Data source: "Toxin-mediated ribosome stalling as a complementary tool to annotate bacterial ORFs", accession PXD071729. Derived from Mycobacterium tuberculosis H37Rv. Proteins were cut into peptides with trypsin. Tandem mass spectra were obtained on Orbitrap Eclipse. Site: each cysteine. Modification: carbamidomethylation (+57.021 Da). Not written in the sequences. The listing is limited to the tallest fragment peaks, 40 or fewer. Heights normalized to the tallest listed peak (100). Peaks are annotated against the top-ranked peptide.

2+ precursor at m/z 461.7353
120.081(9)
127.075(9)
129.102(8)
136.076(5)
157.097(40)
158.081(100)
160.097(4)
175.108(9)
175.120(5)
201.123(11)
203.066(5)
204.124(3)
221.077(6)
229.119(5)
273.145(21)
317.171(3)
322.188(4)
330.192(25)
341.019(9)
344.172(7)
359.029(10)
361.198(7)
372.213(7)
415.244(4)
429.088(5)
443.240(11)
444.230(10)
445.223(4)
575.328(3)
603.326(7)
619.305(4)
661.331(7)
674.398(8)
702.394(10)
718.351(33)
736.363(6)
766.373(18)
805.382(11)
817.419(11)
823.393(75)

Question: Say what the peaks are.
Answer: 823.393 [y7] | 157.097 [b2] | 766.373 [y6] | 443.240 [b4-NH3] | 817.419 [b7] | 805.382 [y7-H2O] | 702.394 [b6] | 120.081 [immonium F] | 674.398 [a6] | 129.102 [a2] | 361.198 [internal GFR] | 221.077 [y2] | 203.066 [y2-H2O] | 619.305 [y5]

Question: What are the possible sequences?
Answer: VGFRLEDS [0.99]

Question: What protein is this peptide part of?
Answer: Conserved protein (Rv1498A, I6XY36), residues 63 to 70.

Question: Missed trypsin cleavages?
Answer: The enzyme failed to cut after R4, giving a count of 1.

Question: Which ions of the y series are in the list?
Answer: y2, y5, y6 and y7.

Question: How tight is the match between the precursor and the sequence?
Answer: The calculated value is m/z 461.7351, and the resulting error is +0.5 ppm.